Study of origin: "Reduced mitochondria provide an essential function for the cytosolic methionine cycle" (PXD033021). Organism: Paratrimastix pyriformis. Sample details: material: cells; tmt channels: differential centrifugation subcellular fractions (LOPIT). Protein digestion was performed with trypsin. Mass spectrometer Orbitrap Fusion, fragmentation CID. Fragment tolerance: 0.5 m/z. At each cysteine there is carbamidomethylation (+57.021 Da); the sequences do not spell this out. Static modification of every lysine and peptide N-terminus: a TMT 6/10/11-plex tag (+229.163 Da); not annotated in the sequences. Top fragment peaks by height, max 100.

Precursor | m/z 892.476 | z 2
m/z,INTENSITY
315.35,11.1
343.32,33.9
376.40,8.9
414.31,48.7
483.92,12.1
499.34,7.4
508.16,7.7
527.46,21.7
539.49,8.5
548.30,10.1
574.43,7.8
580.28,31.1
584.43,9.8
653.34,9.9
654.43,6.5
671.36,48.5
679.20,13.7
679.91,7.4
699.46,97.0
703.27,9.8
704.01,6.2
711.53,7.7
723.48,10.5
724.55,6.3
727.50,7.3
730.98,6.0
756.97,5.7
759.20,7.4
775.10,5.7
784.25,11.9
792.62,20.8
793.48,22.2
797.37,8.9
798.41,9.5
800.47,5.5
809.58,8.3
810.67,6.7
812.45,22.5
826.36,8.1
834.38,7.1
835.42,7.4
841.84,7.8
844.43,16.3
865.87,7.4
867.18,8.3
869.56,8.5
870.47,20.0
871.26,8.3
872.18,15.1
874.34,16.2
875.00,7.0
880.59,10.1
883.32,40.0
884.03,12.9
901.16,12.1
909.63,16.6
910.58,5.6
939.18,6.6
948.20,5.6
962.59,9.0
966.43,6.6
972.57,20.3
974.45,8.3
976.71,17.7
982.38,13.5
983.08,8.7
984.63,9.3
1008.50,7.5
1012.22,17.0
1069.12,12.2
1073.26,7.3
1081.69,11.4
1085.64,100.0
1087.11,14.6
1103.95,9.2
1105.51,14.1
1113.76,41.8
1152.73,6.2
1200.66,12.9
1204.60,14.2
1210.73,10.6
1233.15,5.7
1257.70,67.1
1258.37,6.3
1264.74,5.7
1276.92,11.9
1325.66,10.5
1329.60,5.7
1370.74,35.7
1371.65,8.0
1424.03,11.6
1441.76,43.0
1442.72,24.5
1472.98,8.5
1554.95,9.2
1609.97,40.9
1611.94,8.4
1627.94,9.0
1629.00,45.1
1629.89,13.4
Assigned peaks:
| m/z | ion |
|---|---|
| 671.36 | y5 |
| 800.47 | y6 +Q[Deamidated] |
| 972.57 | y8 +AT |
| 1085.64 | y9 +L |
| 1200.66 | y10 +D |
| 1257.70 | y11 +G |
| 1370.74 | y12 +I |
| 1441.76 | y13 +A |
| 343.32 | b1 +L |
| 414.31 | b2 +A |
| 527.46 | b3 +I |
| 584.43 | b4 +G |
| 699.46 | b5 +D |
| 812.45 | b6 +L |
| 984.63 | b8 +AT |
| 1113.76 | b9 +Q[Deamidated] |
| 1609.97 | b13 |
| 653.34 | y5-H2O |
| 315.35 | a1 |
| 499.34 | a3 |
| 883.32 | parent-H2O++ |
| 1371.65 | y12 13C |
| 1442.72 | y13 13C |
Candidates:
#1 LAIGDLATQ[Deamidated]YFADR (secure)
PTMs: deamidation on Q9
Chemical formula: C78[13C]4H127N18[15N]O25
Calculated mass: 1782.9355 Da
Matched intensity: 48%
Backbone bonds with an ion: 9 of 13
Precursor neutral mass: 1782.937 Da